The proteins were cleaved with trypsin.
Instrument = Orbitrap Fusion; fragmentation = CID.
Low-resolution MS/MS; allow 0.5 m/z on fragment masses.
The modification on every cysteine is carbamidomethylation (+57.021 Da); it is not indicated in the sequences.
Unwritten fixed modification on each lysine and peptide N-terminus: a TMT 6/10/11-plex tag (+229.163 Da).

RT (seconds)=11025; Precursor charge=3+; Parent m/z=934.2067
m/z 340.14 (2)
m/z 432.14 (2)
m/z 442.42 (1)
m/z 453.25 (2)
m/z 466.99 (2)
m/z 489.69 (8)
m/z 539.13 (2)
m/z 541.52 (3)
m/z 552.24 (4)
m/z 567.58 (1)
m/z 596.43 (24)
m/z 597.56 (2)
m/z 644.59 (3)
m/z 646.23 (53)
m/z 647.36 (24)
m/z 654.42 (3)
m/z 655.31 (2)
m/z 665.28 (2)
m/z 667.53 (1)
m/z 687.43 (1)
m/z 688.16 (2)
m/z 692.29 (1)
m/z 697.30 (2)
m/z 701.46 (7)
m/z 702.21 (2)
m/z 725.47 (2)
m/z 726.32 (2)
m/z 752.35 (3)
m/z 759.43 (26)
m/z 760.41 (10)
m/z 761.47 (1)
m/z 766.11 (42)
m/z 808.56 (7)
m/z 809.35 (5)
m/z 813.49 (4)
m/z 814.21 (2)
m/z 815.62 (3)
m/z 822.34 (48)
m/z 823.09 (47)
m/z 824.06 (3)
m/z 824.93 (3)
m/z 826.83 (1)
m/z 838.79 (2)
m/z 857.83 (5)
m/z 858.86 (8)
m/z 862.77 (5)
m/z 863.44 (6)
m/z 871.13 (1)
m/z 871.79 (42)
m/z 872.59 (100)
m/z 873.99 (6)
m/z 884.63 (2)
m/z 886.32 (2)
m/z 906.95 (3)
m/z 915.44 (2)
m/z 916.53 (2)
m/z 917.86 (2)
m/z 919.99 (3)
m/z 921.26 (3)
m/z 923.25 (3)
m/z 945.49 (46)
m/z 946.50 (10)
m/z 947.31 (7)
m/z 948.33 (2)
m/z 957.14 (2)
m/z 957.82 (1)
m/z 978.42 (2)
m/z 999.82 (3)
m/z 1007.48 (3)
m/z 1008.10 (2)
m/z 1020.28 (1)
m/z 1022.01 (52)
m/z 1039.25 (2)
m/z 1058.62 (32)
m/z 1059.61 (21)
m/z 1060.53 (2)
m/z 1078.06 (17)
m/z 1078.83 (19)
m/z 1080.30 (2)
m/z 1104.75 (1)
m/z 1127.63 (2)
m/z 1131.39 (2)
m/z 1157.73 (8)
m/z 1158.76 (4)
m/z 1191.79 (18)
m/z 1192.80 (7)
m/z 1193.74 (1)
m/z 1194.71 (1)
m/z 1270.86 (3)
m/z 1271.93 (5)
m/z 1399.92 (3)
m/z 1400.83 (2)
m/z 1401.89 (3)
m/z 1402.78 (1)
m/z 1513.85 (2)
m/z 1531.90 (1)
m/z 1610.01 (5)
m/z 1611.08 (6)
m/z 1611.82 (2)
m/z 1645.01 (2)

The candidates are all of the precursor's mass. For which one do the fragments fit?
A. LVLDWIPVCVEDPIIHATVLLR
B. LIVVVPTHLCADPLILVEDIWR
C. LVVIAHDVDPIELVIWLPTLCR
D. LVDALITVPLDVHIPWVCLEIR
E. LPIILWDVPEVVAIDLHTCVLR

C fits best. The b and y ions that match come to 3 for A, 3 for B, 26 for C, 5 for D and 2 for E.

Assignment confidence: 0.99
Assigned peaks: b3 at 541.52, b9++ at 596.43, y5 at 646.23, y5 isotope at 647.36, b4 at 654.42, b11++ at 701.46, b5 at 725.47, y6 at 759.43, y6 isotope at 760.41, b12++ at 766.11, b13-H2O++ at 813.49, b13++ at 822.34, b14++ at 871.79, y7 at 945.49, y7 isotope at 946.50, b16++ at 1022.01, y8 at 1058.62, y8 isotope at 1059.61, b17++ at 1078.06, y9 at 1157.73, y9 isotope at 1158.76, b9 at 1191.79, b9 isotope at 1192.80, y11 at 1399.92, y11 isotope at 1400.83, b11 at 1401.89, b11 isotope at 1402.78, y13 at 1610.01, y13 isotope at 1611.08